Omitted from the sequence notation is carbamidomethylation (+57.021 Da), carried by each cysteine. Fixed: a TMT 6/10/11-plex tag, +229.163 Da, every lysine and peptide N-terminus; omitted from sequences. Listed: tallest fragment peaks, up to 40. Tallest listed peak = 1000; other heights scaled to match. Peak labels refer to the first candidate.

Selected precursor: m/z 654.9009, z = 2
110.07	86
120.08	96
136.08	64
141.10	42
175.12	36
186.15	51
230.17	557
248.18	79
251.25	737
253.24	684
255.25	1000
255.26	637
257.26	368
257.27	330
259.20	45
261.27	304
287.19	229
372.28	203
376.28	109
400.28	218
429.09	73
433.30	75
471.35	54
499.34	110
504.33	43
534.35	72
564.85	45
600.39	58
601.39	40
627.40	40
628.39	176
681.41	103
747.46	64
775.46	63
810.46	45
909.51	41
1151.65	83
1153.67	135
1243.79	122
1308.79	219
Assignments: y1 376.28 | y2 433.30 | y3 534.35 | y4 681.41 | y5 810.46 | b1 287.19 | b2 400.28 | b3 499.34 | b4 628.39 | b5 775.46 | a1 259.20 | a2 372.28 | a3 471.35 | a4 600.39 | a5 747.46 | precursor 1308.79 | F immonium 120.08 | tag ion 230.17
Best match: GIVEFTGK
Match confidence: 99%
Modified residues: only the fixed ones; Molecular formula: C55[13C]8H103N11[15N]2O16; Backbone bonds with an ion: 7 of 7; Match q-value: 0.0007; From protein: Non-POU domain containing, octamer-binding (A0A3Q2CCZ7); Location: 180-187; Protein's organism: Cyprinodon variegatus

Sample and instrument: Sample origin: Cyprinodon variegatus. Sample details: run type: fraction series; material: liver; sex: male; TMT mix: 5 ethinyl estradiol 100 ng/L pools and 5 solvent control (DMSO) pools; time: 7 days exposure. Digestion enzyme: trypsin. MS/MS acquired on LTQ Orbitrap Elite.